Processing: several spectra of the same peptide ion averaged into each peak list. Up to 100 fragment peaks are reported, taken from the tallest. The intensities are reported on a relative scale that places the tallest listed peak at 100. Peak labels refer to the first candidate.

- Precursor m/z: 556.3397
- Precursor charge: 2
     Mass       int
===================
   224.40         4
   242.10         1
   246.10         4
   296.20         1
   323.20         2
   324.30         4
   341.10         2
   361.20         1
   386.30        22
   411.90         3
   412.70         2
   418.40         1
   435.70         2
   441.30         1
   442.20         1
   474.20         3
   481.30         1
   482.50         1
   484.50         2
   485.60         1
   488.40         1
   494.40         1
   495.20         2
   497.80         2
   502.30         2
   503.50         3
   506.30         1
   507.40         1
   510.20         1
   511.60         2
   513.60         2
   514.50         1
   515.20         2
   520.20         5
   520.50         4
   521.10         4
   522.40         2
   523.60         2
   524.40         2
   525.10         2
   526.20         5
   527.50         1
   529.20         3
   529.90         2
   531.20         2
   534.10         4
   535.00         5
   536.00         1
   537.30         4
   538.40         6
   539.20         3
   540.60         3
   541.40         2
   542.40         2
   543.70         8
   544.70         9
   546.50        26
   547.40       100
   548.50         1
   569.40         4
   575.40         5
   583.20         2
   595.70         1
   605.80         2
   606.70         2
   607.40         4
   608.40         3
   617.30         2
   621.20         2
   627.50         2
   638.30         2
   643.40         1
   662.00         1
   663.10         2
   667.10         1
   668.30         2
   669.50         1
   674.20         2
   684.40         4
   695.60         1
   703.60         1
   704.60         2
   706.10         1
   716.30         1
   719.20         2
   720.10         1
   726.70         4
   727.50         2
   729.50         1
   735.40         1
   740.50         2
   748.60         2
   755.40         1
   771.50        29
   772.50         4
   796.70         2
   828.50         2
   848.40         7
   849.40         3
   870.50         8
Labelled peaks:
246.10,y2
323.20,b3-H2O
324.30,b3-NH3
386.30,y7^2+
474.20,y4
520.20,b5-NH3
537.30,b5
547.40,parent-H2O^2+
575.40,y5
771.50,y7
772.50,y7 iso1
848.40,b8-H2O
870.50,y8
Shortlist:
1. QIVPVTLDVK | high, 99%
PTMs: none; Source protein: Glucose-6-phosphate 1-dehydrogenase gcd1 (gcd1, O59812); Protein positions: 386-395

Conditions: Origin (species): Schizosaccharomyces pombe. Ion dissociation was performed by CID. MS2 resolution: low (0.5 m/z tolerance).